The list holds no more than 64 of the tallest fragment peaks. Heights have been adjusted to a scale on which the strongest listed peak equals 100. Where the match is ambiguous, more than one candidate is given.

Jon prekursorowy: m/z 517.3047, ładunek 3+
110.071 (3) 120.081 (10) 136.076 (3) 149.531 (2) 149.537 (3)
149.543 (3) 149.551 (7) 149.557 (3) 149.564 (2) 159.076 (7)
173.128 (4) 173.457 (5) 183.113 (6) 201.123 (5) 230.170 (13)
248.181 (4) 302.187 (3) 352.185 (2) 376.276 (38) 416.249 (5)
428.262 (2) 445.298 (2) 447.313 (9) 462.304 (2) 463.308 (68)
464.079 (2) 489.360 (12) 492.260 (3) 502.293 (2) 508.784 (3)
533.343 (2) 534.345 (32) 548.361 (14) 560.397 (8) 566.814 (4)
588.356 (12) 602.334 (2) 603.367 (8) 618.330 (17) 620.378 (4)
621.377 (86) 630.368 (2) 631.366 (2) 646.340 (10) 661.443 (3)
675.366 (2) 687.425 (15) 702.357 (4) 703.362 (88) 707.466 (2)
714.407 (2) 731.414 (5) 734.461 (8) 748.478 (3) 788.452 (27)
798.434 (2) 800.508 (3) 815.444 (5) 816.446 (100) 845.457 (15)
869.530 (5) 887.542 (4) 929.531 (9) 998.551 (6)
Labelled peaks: 376.276 is y1 +K[TMT6plex] | 463.308 is y2 +S | 534.345 is y3 +A | 621.377 is y4 +S | 734.461 is y5 +I | 416.249 is b1 +[TMT6plex]-W | 646.340 is b3 +TE | 703.362 is b4 +G | 816.446 is b5 +L | 929.531 is b6 +I | 445.298 is y2-H2O | 603.367 is y4-H2O | 302.187 is y4-H2O(2+) | 887.542 is y7-NH3 | 798.434 is b5-H2O | 998.551 is b7-H2O | 675.366 is a4 | 788.452 is a5 | 159.076 is SA internal | 173.128 is IS-CO internal | 183.113 is IS-H2O internal | 201.123 is IS internal | 230.170 is whole tag
Top hit: [TMT6plex]-WTEGLISASK[TMT6plex]
Estimated confidence: confident, 99%
Theoretical neutral mass: 1548.8917 Da
Error: +0.3 ppm
Cleavages seen: 8 of 9
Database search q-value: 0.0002
Order not fixed by the main ion series: T2-E3
Probable co-eluting peptide: [TMT6plex]-VSTAVLSITAK[TMT6plex], charge 3, m/z 516.66; its peaks: 447.313 is y2 | 548.361 is y3 | 588.356 is b4 | 661.443 is y4 | 687.425 is b5 | 748.478 is y5 | 800.508 is b6

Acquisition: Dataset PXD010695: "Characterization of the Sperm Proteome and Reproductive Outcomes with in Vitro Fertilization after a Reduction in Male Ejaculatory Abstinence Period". Derived from Homo sapiens. Conditions of this sample: material: sperm from semen; clinical group: normal. The peptides come from proteins digested with trypsin. Tandem mass spectra were obtained on Orbitrap Fusion by means of HCD fragmentation.